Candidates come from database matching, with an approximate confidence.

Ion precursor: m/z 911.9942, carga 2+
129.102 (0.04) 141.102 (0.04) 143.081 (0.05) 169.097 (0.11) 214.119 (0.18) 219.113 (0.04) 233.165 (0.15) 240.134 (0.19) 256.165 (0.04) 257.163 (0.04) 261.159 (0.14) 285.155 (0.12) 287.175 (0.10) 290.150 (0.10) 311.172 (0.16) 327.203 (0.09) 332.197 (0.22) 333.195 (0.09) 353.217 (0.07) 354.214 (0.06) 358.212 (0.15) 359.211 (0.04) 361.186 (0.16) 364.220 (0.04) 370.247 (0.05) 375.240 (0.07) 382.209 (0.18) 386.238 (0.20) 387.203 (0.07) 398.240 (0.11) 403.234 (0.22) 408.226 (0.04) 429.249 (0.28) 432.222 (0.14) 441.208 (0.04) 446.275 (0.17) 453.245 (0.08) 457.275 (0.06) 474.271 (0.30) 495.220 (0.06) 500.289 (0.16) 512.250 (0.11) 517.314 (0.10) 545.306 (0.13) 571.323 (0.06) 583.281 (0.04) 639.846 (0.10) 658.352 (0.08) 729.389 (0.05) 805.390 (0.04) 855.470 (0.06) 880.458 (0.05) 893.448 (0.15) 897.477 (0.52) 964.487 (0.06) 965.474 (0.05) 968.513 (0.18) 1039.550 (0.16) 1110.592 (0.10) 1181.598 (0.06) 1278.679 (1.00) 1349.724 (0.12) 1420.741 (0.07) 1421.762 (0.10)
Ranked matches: {"FLAAAAPAAAAPAASNAPAAK": "confident, 99%"}
Chemical formula: C82H131N23O24 | Calculated monoisotopic mass: 1821.9737 Da | Mass error: +0.1 ppm | Share of listed intensity explained: 69% | Bonds covered: 14 of 20 | Order not shown by the fragments: F1-L2, P7-A8, P12-A13, P18-K21
Explained peaks: y_15 = 1278.679, y_10 = 897.477, b_5 = 474.271, b_3 = 332.197, b_4 = 403.234, y_4 = 386.238, int AAP = 240.134, int PAAAA = 382.209, int AAA = 214.119, y_11 = 968.513, a_5 = 446.275, int AAAP = 311.172, y_12 = 1039.550, a_2 = 233.165, b_2 = 261.159, b_6 = 545.306, int AAAA = 285.155, y_16 = 1349.724, int AP = 169.097, a_6 = 517.314, y_13 = 1110.592, y_15++ = 639.846, int LAAA = 327.203, y_7 = 658.352, a_4 = 375.240, y_17 = 1420.741, y_6 = 571.323, y_5 = 457.275, b_10 = 855.470, y_8 = 729.389, int AA = 143.081, y_10-NH3 = 880.458, int AP-CO = 141.102, y_1-H2O = 129.102, int PAASN = 441.208, int LAA = 256.165

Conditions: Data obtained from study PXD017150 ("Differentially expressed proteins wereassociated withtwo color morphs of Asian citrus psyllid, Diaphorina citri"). The sample derives from Diaphorina citri. The proteins underwent trypsin digestion. Analysis was carried out on Q Exactive.